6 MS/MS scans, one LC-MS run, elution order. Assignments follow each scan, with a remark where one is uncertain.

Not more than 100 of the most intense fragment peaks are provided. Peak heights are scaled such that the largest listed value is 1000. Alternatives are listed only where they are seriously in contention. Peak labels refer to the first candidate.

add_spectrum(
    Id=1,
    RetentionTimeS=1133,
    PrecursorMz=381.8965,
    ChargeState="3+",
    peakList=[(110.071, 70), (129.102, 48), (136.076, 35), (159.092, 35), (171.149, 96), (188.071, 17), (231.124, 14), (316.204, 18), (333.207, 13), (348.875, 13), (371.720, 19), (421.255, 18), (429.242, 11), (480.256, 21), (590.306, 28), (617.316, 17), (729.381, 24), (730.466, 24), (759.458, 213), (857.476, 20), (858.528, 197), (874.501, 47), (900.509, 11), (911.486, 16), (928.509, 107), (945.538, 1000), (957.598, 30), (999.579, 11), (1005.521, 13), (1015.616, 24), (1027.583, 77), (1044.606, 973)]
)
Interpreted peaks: 945.538 is y7, 1044.606 is y8, 928.509 is y7-NH3, 171.149 is a2, 1027.583 is y8-NH3, 874.501 is y6, 159.092 is immonium W, 590.306 is y4, 729.381 is y5-NH3, 857.476 is y6-NH3, 348.875 is y8+++, 429.242 is y6-NH3++
Match: VVAKRTRQW
Confidence: 95%
Formula: C51H86N18O12 | Mass error: +0.4 ppm | Bond coverage: 4 of 8 | Source protein: UAP56-interacting factor (FYTTD1, Q96QD9)

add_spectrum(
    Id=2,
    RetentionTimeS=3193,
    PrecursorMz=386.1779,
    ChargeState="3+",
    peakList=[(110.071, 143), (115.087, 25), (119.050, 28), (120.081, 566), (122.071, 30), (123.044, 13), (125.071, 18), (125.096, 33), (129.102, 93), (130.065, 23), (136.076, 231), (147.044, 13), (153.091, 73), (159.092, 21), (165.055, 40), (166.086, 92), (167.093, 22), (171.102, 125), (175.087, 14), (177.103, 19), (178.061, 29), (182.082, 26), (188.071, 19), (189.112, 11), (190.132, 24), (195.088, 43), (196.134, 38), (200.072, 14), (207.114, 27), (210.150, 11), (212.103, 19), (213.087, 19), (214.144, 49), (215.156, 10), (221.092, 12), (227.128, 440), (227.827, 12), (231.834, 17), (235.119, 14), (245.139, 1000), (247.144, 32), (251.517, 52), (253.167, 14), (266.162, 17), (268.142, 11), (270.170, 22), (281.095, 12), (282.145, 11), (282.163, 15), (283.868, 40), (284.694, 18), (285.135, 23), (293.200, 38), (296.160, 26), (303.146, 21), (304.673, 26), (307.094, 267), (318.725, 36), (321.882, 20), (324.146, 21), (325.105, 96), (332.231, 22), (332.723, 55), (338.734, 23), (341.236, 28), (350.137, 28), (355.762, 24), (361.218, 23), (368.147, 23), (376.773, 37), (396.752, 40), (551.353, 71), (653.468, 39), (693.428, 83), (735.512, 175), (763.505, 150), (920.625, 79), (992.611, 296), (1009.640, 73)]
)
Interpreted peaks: none
Match: unassigned

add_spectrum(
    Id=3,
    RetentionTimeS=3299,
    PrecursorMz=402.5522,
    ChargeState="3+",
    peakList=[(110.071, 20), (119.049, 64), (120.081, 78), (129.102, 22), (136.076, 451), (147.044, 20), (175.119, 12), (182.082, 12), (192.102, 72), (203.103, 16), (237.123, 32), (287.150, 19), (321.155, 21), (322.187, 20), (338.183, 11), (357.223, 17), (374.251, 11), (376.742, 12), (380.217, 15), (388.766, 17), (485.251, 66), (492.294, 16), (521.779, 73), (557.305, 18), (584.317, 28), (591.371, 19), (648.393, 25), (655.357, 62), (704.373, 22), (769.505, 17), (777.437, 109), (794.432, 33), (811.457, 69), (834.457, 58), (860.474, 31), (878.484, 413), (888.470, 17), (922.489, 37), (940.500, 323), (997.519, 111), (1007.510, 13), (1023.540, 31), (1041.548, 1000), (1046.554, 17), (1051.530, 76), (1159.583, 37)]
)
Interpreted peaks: none
Match: no confident match
A peptide near this m/z would explain some peaks: YTERAVFRY/3 at m/z 402.21, with 182.082 is y1, 338.183 is y2, 485.251 is y3, 584.317 is y4, 655.357 is y5, 811.457 is y6, 940.500 is y7, 1023.540 is b8, 1041.548 is y8

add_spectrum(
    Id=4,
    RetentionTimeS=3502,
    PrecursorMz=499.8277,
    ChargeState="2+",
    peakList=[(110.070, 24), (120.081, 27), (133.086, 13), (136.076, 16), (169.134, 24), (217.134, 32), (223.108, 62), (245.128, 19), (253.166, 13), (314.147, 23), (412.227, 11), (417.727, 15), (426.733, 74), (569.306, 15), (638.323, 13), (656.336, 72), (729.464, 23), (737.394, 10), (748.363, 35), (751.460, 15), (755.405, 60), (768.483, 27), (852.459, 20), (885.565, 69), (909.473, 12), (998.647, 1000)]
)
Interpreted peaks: 998.647 is p, 885.565 is y8, 768.483 is b7, 729.464 is y7, 751.460 is b7-NH3, 253.166 is b2-NH3
Match: IRASALRVL
Confidence: 90%
Formula: C44H83N15O11 | Mass error: +1.2 ppm | Bond coverage: 3 of 8

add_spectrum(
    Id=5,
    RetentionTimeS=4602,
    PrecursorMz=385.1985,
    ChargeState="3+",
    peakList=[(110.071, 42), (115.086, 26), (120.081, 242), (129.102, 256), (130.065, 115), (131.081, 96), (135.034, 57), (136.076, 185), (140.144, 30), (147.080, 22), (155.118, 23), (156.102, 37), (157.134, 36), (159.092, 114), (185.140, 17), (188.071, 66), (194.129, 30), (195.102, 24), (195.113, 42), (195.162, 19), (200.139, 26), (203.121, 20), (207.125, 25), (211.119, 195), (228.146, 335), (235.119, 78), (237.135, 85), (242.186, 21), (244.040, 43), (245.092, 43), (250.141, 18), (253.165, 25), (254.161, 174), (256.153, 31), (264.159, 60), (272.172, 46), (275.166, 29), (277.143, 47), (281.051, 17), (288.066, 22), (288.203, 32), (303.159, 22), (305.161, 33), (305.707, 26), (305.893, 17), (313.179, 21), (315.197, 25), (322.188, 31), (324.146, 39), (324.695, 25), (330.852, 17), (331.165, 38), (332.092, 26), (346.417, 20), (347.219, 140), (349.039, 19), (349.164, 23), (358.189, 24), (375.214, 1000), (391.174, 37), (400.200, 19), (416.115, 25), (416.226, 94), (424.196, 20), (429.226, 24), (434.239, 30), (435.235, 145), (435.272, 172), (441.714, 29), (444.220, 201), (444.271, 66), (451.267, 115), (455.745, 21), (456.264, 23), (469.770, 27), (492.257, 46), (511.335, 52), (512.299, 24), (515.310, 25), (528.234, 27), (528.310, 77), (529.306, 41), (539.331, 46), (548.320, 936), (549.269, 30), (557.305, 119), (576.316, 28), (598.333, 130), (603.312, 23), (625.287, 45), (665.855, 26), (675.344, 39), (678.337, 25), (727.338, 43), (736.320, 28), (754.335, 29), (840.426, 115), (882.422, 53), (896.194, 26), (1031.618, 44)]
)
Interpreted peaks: 159.092 is immonium W, 131.081 is a2, 882.422 is y6, 625.287 is y4, 110.071 is immonium H, 529.306 is b5, 391.174 is y2, 305.161 is b6-NH3++, 441.714 is y6++, 754.335 is y5, 736.320 is y5-H2O, 528.234 is y3
Match: SAIKEPHWW
Confidence: 90%
Formula: C56H76N14O13 | Mass error: +1.8 ppm | Bond coverage: 5 of 8 | Source protein: Carbohydrate sulfotransferase 15 (CHST15, Q7LFX5)

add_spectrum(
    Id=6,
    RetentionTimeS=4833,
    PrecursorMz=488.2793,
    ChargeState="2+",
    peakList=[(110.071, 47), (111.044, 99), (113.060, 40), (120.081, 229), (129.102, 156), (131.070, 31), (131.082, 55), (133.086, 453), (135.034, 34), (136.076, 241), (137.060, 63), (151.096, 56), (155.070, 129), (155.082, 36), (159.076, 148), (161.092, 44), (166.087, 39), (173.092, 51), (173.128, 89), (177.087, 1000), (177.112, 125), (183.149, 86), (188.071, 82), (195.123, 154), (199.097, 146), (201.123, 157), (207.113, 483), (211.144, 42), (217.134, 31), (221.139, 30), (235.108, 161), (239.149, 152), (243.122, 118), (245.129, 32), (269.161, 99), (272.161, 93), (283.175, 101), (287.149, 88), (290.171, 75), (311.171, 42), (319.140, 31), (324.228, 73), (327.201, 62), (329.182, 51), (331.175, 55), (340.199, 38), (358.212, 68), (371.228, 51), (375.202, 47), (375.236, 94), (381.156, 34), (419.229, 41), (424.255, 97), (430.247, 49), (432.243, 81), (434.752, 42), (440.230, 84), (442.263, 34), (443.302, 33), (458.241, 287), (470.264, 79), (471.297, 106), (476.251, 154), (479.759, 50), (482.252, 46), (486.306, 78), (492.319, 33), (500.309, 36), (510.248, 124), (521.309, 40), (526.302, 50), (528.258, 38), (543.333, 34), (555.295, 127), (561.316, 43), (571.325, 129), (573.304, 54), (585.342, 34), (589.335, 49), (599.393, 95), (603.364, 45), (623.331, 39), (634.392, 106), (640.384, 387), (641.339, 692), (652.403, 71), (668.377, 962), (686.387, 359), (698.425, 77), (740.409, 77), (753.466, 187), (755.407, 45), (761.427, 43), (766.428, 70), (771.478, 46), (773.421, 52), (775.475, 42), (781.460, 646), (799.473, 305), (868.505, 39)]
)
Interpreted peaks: 177.087 is y2, 668.377 is b6-H2O, 781.460 is b7-H2O, 686.387 is b6, 799.473 is b7, 458.241 is b4-H2O, 120.081 is immonium F, 476.251 is b4, 159.076 is y2-H2O, 555.295 is b5-H2O, 471.297 is internal FPIL, 272.161 is y3-H2O, 486.306 is internal KFPI, 290.171 is y3, 324.228 is internal PIL, 358.212 is internal FPI, 573.304 is b5, 173.092 is a2, 329.182 is b3, 771.478 is a7, 434.752 is b8-H2O++, 311.171 is b3-H2O, 775.475 is y7, 500.309 is y5
Match: EAKFPILSA
Confidence: 95%
Formula: C46H74N10O13 | Mass error: +0.4 ppm | Bond coverage: 6 of 8 | Source protein: 5'-nucleotidase (NT5E, P21589)

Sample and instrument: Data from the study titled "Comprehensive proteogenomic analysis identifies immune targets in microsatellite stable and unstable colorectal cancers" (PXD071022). Sample organism: Homo sapiens. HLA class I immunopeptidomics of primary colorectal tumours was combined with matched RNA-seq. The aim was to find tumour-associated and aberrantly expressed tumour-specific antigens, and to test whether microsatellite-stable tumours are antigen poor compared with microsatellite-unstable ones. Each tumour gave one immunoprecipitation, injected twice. Measurement was carried out with no protease digestion. The experiment used Orbitrap Ascend as its mass spectrometer.